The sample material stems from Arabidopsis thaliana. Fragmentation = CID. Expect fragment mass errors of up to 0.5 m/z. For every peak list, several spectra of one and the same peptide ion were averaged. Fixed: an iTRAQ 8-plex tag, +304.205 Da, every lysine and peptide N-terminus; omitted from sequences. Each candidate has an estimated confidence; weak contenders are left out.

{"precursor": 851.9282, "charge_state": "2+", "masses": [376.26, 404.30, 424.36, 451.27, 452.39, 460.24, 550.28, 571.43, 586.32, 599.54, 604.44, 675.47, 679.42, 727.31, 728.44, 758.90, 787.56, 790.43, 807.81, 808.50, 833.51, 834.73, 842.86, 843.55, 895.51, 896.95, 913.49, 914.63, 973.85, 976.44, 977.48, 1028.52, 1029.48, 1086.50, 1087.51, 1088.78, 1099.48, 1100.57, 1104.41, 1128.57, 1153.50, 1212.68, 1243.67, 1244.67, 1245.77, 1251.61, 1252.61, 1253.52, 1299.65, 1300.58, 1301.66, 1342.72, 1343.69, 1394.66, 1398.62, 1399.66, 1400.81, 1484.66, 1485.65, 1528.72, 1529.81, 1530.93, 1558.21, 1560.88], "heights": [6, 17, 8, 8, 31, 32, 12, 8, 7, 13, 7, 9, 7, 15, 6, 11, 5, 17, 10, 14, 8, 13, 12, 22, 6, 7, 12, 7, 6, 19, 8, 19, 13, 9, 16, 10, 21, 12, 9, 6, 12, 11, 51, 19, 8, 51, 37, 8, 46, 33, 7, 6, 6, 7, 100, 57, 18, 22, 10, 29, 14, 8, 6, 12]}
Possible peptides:
1. FFQWTNDVADR (confidence 99%)
Modifications: only the fixed ones; Formula: C71[13C]7H111N20[15N]O22; Bond coverage: 8 of 10; From protein: Protein HIGH CHLOROPHYLL FLUORESCENCE PHENOTYPE 244, chloroplastic (HCF244, O65502); Protein's organism: Arabidopsis thaliana; Residues the ladder does not order: T5-N6, A9-D10
Fragment ions:
ion	m/z
y10	1251.61
b7	1243.67
y10 isotope	1252.61
y4	460.24
b1	452.39
b10	1528.72
y8	976.44
b7 isotope	1244.67
y7	790.43
y9-NH3	1087.51
b3	727.31
b10 isotope	1529.81
b4	913.49
parent-H2O 2+	842.86
y9	1104.41
y9-H2O	1086.50
y8 isotope	977.48
a1	424.36
a2	571.43
b4 isotope	914.63
b4-H2O	895.51
b8 isotope	1343.69
b8	1342.72
b3 isotope	728.44
b6	1128.57